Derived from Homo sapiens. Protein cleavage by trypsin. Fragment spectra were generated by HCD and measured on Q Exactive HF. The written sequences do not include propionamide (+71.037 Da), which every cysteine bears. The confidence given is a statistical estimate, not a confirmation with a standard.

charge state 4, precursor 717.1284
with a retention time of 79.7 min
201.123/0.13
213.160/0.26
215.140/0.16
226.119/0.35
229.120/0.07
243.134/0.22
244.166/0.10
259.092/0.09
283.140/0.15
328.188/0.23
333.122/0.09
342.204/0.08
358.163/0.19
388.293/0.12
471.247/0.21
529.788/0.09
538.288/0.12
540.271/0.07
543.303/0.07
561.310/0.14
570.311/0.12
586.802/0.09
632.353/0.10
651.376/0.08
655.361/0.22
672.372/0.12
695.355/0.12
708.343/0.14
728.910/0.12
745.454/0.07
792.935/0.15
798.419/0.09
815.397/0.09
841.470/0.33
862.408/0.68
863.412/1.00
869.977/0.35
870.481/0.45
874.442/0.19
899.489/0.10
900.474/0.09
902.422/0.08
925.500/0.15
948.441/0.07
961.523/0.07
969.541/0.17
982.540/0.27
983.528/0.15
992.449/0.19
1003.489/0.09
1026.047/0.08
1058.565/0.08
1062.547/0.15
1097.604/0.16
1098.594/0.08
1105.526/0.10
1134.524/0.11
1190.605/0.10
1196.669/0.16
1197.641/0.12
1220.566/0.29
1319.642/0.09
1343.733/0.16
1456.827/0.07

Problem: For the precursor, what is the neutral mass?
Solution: Subtract 1.00728 from the m/z and multiply the result by 4: 2864.484 Da.

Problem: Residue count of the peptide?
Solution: A total of 26 residues.

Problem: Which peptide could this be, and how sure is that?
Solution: VLEEVCASPQGPGALFVQSHLEDLKK (0.99)

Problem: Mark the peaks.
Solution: 388.293 y3, 632.353 y5, 745.454 y6, 969.541 y8, 1097.604 y9, 1196.669 y10, 1343.733 y11, 672.372 y11^2, 1456.827 y12, 728.910 y12^2, 792.935 y14^2, 841.470 y15^2, 561.310 y15^3, 869.977 y16^2, 982.540 y18^2, 655.361 y18^3, 1026.047 y19^2, 213.160 b2, 342.204 b3, 471.247 b4, 570.311 b5, 815.397 b7, 902.422 b8, 925.500 y17-NH3^2, 874.442 a8, 226.119 internal-PGA, 283.140 internal-PQG, 333.122 internal-CAS, 358.163 internal-EEV, 870.481 y16^2 iso1

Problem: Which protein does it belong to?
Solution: RRP12-like protein (RRP12, Q5JTH9), residues 794 to 819.

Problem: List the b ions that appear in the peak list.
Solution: b2, b3, b4, b5, b7 and b8.